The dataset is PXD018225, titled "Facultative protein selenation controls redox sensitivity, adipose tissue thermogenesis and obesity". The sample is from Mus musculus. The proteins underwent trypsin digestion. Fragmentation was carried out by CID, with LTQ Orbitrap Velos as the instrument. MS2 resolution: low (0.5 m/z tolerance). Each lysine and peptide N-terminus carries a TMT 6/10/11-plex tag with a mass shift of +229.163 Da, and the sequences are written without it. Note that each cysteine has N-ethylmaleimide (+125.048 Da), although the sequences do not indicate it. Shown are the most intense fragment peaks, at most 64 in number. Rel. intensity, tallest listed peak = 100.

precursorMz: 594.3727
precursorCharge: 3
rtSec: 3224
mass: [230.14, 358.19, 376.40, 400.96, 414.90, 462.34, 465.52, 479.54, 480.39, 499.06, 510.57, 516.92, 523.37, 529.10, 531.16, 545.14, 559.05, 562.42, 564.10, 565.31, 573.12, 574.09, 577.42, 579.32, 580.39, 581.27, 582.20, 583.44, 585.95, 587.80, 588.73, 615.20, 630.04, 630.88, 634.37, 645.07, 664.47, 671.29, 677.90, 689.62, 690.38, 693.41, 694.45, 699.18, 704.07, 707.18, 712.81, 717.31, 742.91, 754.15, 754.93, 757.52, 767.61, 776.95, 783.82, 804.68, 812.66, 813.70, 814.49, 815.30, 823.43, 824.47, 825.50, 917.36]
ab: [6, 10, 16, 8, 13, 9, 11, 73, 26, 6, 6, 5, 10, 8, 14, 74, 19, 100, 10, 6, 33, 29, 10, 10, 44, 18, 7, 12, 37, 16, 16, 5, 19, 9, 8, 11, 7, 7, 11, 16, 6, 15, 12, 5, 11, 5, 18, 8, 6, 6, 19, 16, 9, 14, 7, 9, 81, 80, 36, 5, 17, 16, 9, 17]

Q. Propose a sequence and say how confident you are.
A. QKLEMIGFK (prob. 0.99)

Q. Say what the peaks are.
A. 562.42 (y3-H2O) | 545.14 (b5++) | 479.54 (b4++) | 580.39 (y3) | 630.04 (b7++) | 712.81 (y8++) | 581.27 (y3 iso1) | 376.40 (y1) | 588.73 (parent-H2O+++) | 693.41 (y4) | 414.90 (b3++) | 523.37 (y2)

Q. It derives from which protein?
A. Conserved oligomeric Golgi complex subunit 2 (Cog2, Q921L5), residues 528 to 536.